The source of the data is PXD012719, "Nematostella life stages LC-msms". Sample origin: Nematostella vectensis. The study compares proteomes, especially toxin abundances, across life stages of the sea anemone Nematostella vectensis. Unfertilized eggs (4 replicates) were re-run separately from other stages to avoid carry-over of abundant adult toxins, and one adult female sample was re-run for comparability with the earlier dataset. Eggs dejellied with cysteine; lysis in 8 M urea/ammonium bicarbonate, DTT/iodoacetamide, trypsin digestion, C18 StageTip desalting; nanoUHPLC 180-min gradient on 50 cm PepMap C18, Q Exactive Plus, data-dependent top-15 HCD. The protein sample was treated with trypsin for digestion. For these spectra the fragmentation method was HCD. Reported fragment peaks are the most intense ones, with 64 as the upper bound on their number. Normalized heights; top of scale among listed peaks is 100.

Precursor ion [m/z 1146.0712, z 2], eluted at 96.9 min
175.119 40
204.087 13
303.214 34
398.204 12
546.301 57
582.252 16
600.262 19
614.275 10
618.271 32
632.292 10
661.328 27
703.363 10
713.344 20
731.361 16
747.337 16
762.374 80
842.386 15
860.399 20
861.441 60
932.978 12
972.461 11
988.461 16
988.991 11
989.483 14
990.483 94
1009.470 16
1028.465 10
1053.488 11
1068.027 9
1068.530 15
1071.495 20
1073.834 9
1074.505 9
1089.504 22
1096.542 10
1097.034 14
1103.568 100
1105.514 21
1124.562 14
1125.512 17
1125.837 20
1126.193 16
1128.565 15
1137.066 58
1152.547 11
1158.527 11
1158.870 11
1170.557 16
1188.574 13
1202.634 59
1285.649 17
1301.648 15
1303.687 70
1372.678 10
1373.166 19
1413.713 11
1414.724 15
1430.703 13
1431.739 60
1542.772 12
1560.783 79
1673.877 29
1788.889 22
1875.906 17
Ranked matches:
  VGGTTSDIEQTVIEVTDNEKR, probability 99%
Molecular formula: C94H159N27O39; Monoisotopic mass: 2290.1288 Da; Mass error: -0.4 ppm; Intensity explained: 78%; Bond coverage: 18 of 20; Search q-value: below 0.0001; Precursor neutral mass: 2290.128 Da; Residues the ladder does not order: G3-T4, N18-E19
Peak assignments: {"y(1)": 175.119, "y(2)": 303.214, "b(5)-H2O": 398.204, "y(4)": 546.301, "b(7)-H2O": 600.262, "b(7)": 618.271, "y(5)": 661.328, "a(8)": 703.363, "b(8)-H2O": 713.344, "b(8)": 731.361, "y(6)": 762.374, "b(9)-H2O": 842.386, "b(9)": 860.399, "y(7)": 861.441, "y(8)-H2O": 972.461, "b(10)": 988.461, "y(17)++": 988.991, "y(8)": 990.483, "y(19)++": 1068.027, "y(19)++ 13C": 1068.530, "b(11)-H2O": 1071.495, "b(11)": 1089.504, "y(20)++": 1096.542, "y(9)": 1103.568, "p-H2O++": 1137.066, "b(12)-H2O": 1170.557, "b(12)": 1188.574, "y(10)": 1202.634, "b(13)": 1301.648, "y(11)": 1303.687, "y(12)-H2O": 1413.713, "y(12)-NH3": 1414.724, "b(14)": 1430.703, "y(12)": 1431.739, "y(13)-H2O": 1542.772, "y(13)": 1560.783, "y(14)": 1673.877, "y(15)": 1788.889, "y(16)": 1875.906}